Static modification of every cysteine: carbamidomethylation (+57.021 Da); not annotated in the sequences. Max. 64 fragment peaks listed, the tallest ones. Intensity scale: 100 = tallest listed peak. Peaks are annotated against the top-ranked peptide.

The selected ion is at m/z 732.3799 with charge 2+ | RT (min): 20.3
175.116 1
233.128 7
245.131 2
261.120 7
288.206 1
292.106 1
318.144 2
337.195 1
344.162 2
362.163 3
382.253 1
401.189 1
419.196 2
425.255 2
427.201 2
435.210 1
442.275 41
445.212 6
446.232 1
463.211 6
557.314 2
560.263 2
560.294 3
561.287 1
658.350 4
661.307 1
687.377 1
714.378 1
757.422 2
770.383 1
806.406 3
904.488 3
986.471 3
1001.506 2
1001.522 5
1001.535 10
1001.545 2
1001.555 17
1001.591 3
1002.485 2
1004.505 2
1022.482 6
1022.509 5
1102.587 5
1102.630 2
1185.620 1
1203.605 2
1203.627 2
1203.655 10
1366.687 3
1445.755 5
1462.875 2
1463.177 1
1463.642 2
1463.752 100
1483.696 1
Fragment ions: none
Best hit: unknown
Neutral mass: 1462.745 Da

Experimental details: Sample conditions: organism: Mycobacterium bovis BCG; medium: Sauton medium; extract: SDS-PAGE gel band, in-gel trypsin digest. Peptides were generated by digestion with trypsin. Instrument: TripleTOF 5600.